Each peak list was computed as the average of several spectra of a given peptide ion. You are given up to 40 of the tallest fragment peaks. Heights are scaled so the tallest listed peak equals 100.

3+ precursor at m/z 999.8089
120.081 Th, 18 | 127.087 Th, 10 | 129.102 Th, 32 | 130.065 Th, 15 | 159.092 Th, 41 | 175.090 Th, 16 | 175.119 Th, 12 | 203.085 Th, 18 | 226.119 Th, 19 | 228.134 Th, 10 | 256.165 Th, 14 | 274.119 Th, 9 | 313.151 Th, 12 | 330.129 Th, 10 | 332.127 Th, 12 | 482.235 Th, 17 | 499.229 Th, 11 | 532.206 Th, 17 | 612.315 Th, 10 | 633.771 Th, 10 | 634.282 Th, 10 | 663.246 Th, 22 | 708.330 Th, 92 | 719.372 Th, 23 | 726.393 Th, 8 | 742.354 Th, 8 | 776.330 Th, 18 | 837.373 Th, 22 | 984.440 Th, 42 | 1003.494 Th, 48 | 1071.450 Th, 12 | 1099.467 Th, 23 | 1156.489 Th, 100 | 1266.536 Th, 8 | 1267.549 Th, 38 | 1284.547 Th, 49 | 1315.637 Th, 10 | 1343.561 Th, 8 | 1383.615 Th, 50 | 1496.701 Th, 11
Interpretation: AMEEAMIKVPQSWIVQGDFEPESGYR
Confidence: almost certain, 99%
Chemical formula: C133H201N33O42S2
Calculated monoisotopic mass: 2996.4048 Da
Share of listed intensity explained: 83%
Order not fixed by the main ion series: A1-M2, E4-A5, K8-V9, P10-S12, P21-E22, S23-Y25
Assigned peaks: 120.081 is imm(F), 159.092 is imm(W), 175.090 is a2, 175.119 is y1, 203.085 is b2, 226.119 is int PQ, 228.134 is int VQ, 274.119 is int SW, 313.151 is int PQS, 330.129 is int EEA, 332.127 is b3, 482.235 is y4, 499.229 is int PQSW, 532.206 is b5, 612.315 is int PQSWI, 633.771 is y11-H2O(2+), 634.282 is y11-H2O(2+) M+1, 663.246 is b6, 708.330 is y6, 742.354 is b13-H2O(2+), 776.330 is b7, 837.373 is y7, 984.440 is y8, 1003.494 is b9, 1099.467 is y9, 1156.489 is y10, 1266.536 is y11-H2O, 1284.547 is y11, 1315.637 is b12, 1383.615 is y12, 1496.701 is y13

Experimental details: Biological source: Escherichia coli. Fragmentation = HCD.